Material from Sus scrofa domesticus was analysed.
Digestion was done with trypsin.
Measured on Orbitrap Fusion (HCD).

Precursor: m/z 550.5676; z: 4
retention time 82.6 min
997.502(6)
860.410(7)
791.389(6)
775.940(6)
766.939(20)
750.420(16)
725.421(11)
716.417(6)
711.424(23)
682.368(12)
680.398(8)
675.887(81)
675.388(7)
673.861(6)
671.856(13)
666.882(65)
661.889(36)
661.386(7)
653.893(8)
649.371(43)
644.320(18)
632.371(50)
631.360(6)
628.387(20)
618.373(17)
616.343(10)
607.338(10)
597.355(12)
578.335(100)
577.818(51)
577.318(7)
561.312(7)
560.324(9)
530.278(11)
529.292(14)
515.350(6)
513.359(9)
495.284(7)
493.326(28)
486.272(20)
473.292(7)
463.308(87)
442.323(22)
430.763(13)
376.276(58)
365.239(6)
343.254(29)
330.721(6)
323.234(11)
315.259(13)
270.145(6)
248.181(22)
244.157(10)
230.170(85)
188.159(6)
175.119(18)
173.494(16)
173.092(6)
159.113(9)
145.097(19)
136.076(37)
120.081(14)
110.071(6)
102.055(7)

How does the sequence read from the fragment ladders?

In neutral form, the 4+ precursor at m/z 550.5676 has a mass of 2198.241 Da.

y series read C-terminus first; origin at water plus a proton (19.018):
y1 376.276: +357.258 = K(+229.16)
y2 463.308: +87.032 = S
y3 578.335: +115.027 = tentatively D
y4 649.371: +71.036 = A
y5 750.420: +101.049 = T
The whole peptide (MH+) lies 1448.83 above the last y ion, matching a gap (residues unknown)

From the N-terminus, the b series, with one proton (1.007) as its origin:
b1 343.254: +342.247 = L/I with the terminal +229.16
b2 442.323: +99.069 = V
b3 513.359: +71.036 = A
b4 628.387: +115.028 = D

Joining the ladders at b 628.387 and y 750.420: 821.45 = a gap (residues unknown)

Result: [TMT6plex]-LVAD<gap 821.45>TA<gap 115.027>SK[TMT6plex], incomplete where a mass is shown. L stands for leucine or isoleucine, which have the same mass.

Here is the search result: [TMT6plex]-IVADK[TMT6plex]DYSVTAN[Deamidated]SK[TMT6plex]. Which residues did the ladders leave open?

K[TMT6plex]DYSV accounts for the 821.45 gap (calc. 821.449).
N[Deamidated] accounts for the 115.027 gap (calc. 115.027).
Calculated mass 2198.240 Da; observed 2198.241 Da.

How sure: confident
Fragment assignments: [(136.076, "imm Y"), (145.097, "int. TA-28"), (173.092, "int. TA"), (230.170, "intact tag"), (315.259, "a1"), (343.254, "b1"), (376.276, "y1"), (442.323, "b2"), (463.308, "y2"), (473.292, "int. DK[TMT6plex]"), (493.326, "b5^2+"), (513.359, "b3"), (560.324, "y3-18"), (561.312, "y3-17"), (578.335, "y3"), (628.387, "b4"), (631.360, "y4-18"), (632.371, "b7^2+"), (649.371, "y4"), (666.882, "b8-18^2+"), (675.887, "b8^2+"), (716.417, "b9-18^2+"), (725.421, "b9^2+"), (750.420, "y5"), (766.939, "b10-18^2+"), (775.940, "b10^2+")]